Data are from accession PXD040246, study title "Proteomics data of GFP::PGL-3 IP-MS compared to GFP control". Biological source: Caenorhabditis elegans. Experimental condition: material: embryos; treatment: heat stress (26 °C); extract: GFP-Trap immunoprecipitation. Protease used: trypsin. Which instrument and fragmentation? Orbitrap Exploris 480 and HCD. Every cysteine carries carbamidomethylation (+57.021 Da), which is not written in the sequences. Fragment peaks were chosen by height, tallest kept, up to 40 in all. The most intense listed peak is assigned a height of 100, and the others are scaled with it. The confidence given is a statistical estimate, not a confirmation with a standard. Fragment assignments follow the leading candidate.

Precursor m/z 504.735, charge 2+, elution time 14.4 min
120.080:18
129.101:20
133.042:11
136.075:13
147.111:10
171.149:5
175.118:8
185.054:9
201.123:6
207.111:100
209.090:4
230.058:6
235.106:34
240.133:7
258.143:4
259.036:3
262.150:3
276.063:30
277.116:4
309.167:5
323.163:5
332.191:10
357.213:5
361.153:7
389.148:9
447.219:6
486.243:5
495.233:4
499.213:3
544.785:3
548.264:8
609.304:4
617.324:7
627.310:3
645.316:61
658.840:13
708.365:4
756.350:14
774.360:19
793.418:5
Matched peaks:
m/z 147.11: y1
m/z 332.19: y3
m/z 447.22: y4
m/z 548.26: y5
m/z 645.32: y6
m/z 323.16: y6²⁺
m/z 774.36: y7
m/z 235.11: b2
m/z 129.10: y1-H2O
m/z 258.14: y2-NH3
m/z 627.31: y6-H2O
m/z 756.35: y7-H2O
m/z 207.11: a2
m/z 277.12: internal FE
m/z 499.21: internal PTDGQ
m/z 120.08: imm. F
Call: SFEPTDGQK [0.99]
PTMs: none
Calculated mass: 1007.4560 Da
Taxon: Caenorhabditis elegans
Neutral mass: 1007.455 Da
Residues the ladder does not order: S1-F2, G7-Q8